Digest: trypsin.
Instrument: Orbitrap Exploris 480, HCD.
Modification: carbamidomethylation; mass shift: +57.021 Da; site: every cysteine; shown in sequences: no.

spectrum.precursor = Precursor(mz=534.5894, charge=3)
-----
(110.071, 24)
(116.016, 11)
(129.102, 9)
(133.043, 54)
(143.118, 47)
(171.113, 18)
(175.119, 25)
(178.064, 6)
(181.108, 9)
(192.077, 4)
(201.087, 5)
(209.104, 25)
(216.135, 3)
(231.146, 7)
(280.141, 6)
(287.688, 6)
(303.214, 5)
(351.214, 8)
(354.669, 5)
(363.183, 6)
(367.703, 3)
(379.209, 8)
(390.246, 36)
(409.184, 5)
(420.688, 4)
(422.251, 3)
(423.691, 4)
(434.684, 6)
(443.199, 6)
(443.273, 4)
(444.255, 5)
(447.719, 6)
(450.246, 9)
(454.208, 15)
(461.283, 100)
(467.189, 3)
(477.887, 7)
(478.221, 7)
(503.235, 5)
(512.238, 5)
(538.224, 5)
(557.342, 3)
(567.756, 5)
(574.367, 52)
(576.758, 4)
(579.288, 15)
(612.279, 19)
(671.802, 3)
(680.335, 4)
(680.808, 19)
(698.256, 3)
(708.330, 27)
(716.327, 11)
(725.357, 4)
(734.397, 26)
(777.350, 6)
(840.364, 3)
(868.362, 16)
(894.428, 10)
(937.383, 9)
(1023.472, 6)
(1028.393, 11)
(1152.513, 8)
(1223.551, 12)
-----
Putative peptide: GIAHAEECCLASKR
Certainty: 99%
Chemical formula: C64H108N22O22S2 | Precursor mass error: +0.9 ppm | Cleavages seen: 12 of 13 | Neutral mass: 1600.746 Da | Order not shown by the fragments: G1-I2
Fragment assignments:
175.119,y1
303.214,y2
390.246,y3
461.283,y4
231.146,y4 2+
574.367,y5
287.688,y5 2+
734.397,y6
367.703,y6 2+
894.428,y7
447.719,y7 2+
1023.472,y8
512.238,y8 2+
1152.513,y9
576.758,y9 2+
1223.551,y10
612.279,y10 2+
680.808,y11 2+
454.208,y11 3+
716.327,y12 2+
477.887,y12 3+
171.113,b2
379.209,b4
450.246,b5
579.288,b6
708.330,b7
354.669,b7 2+
868.362,b8
434.684,b8 2+
1028.393,b9
443.273,y4-H2O
444.255,y4-NH3
557.342,y5-NH3
503.235,y8-H2O 2+
567.756,y9-H2O 2+
671.802,y11-H2O 2+
143.118,a2
351.214,a4
422.251,a5
680.335,a7
840.364,a8
181.108,internal AH-CO
201.087,internal AE
209.104,internal AH
216.135,internal SK
280.141,internal AHA
409.184,internal AHAE
467.189,internal HAEE
110.071,Imm-H
133.043,Imm-C(cam)
478.221,y12 3+ iso1